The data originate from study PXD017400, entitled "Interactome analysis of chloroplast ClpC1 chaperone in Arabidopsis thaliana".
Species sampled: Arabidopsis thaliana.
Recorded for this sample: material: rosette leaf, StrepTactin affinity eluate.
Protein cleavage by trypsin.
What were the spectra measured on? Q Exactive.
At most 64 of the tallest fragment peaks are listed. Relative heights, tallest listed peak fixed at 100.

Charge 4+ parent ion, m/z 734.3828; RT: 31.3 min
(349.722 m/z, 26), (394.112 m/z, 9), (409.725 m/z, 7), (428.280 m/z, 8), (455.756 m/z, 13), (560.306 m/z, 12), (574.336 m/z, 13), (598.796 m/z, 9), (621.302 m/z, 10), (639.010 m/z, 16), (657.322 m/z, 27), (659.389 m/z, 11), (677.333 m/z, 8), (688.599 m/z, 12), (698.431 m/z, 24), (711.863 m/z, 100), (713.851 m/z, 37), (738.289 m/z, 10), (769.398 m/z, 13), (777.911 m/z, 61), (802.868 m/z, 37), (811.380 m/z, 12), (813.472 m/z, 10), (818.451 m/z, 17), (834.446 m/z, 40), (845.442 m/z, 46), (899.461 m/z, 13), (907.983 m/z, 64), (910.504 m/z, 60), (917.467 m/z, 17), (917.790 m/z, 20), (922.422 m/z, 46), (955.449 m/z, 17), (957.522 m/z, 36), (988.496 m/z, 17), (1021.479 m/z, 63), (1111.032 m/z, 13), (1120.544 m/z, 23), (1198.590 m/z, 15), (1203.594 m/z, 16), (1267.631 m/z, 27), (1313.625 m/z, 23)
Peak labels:
y4: 428.280
y6: 698.431
y6++: 349.722
y7: 813.472
y8: 910.504
y8++: 455.756
y10: 1198.590
y11: 1313.625
y11++: 657.322
y12++: 713.851
y13++: 777.911
y14++: 834.446
y15++: 907.983
y16++: 957.522
y20++: 1203.594
y21+++: 845.442
y23+++: 917.467
b8: 922.422
b9: 1021.479
b10: 1120.544
b11: 1267.631
y13-NH3++: 769.398
y15-NH3++: 899.461
Suggested sequence: ALSEKYDDVVFLKLDC[+71.0371]NPDNRPLAK (prob. 75%)